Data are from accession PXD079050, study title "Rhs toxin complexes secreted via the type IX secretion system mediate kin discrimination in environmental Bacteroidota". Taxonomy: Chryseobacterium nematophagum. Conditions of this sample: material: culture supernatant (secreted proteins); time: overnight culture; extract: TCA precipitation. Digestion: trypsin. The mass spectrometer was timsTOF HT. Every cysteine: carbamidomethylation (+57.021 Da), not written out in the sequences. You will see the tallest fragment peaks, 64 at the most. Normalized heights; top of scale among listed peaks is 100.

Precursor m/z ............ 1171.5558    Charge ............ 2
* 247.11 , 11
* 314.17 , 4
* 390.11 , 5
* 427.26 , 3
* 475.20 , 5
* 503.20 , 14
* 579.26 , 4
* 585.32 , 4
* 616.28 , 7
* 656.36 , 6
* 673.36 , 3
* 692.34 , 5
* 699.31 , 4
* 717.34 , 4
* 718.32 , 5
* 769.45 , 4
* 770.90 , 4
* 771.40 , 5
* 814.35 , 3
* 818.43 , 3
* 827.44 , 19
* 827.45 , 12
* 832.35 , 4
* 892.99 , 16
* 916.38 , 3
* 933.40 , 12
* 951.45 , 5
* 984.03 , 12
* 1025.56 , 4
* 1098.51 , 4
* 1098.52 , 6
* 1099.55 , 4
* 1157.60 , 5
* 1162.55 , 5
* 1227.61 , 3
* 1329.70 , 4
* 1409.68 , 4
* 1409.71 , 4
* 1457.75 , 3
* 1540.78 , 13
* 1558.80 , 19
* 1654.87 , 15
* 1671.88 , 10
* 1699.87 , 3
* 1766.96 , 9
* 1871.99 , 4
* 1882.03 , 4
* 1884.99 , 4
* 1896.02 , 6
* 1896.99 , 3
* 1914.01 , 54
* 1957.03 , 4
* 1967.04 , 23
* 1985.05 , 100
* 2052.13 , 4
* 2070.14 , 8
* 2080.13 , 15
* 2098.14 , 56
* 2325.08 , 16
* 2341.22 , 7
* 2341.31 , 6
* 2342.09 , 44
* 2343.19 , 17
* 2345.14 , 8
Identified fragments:
y5 579.26
y6 +L 692.34
y8 +CV 951.45
y9 +F 1098.51
y12 +PTI 1409.71
b3 +DCN 390.11
b4 +I 503.20
b5 +L 616.28
b6 +T 717.34
b7 +D 832.35
b8 +T 933.40
b6-H2O 699.31
b7-H2O 814.35
b8-NH3 916.38
a4 475.20
prec-H2O++ 1162.55
prec 2342.09
Best hit: DCNILTDTPTIFCVLTDDTK, fairly high
Elemental formula: C99H160N24O37S2; Matched intensity: 19%; Backbone bonds with an ion: 10 of 19; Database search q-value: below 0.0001; Observed mass: 2341.097 Da; Order not fixed by the main ion series: D1-N3, P9-I11, C13-V14, T16-K20